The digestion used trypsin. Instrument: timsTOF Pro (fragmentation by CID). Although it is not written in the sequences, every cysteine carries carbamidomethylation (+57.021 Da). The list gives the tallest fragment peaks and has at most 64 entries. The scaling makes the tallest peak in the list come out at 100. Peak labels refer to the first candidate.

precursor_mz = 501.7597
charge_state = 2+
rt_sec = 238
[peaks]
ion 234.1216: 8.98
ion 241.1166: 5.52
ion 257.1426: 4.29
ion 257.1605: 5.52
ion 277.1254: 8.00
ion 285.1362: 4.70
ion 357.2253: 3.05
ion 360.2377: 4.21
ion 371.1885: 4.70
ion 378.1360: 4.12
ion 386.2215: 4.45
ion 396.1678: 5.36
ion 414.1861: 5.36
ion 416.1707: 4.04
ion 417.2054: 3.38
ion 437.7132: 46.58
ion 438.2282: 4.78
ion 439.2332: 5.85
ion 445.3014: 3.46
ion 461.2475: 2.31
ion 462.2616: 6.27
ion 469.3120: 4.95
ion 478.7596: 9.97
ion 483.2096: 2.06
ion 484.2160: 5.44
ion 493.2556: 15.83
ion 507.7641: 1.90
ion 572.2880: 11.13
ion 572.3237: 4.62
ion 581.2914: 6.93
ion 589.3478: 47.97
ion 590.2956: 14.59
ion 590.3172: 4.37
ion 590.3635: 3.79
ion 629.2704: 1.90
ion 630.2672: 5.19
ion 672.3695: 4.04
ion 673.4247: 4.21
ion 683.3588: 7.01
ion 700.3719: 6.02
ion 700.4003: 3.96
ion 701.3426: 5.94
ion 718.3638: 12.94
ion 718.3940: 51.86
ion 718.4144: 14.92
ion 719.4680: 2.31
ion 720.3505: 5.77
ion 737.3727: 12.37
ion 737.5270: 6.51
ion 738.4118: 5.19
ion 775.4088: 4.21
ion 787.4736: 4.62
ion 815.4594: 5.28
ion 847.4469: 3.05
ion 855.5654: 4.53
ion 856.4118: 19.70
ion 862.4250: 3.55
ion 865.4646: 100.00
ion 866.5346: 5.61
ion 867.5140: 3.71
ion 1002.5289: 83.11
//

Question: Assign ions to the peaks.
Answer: y6 589.3478, y7 +E 718.3940, y8 +F 865.4646, b2 +HF 285.1362, b3 +E 414.1861, b6 +SGA 629.2704, b8 +AR 856.4118, y3-NH3 357.2253, y6-NH3 572.3237, y7-H2O 700.3719, y8-H2O 847.4469, b3-H2O 396.1678, b4-H2O 483.2096, a2 257.1426, p-NH3²⁺ 493.2556

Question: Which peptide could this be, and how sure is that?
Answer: {"HFESGAARK": "high"}

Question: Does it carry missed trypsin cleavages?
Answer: 1, located after R8.